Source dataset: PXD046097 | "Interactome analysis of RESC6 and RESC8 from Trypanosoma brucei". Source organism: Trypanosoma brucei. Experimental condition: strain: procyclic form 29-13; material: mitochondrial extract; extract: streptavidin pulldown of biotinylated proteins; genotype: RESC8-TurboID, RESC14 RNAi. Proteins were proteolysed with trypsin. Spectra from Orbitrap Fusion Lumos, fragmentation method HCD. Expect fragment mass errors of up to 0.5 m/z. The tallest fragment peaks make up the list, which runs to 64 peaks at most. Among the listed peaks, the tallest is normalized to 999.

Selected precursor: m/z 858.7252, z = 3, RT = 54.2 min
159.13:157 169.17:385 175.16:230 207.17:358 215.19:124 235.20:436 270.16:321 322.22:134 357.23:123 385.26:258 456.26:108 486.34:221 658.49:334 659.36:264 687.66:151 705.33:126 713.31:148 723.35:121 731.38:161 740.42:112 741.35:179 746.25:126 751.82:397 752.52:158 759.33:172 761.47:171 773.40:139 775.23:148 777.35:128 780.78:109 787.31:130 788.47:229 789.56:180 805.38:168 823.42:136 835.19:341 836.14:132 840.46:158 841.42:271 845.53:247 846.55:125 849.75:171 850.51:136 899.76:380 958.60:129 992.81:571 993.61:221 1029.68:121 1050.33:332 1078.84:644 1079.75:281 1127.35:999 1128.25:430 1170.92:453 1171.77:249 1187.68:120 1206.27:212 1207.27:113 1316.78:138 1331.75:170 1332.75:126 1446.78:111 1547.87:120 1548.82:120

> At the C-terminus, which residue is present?
Arginine [R].

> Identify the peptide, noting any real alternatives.
YASPGDWEFFRNETTDATPVDR (very strong)

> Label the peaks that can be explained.
ion	m/z
immonium W	159.13
y1	175.16
a2	207.17
b2	235.20
b3	322.22
y4	486.34
y6	658.49
y19³⁺	751.82
b7-H2O	759.33
y13²⁺	761.47
y7	773.40
b7	777.35
y14²⁺	835.19
y15²⁺	899.76
y16²⁺	992.81
y17²⁺	1050.33
y18²⁺	1078.84
y19²⁺	1127.35
y20²⁺	1170.92
y21²⁺	1206.27

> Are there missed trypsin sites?
No cut occurred after R11, so the count is 1.

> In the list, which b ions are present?
b2, b3 and b7.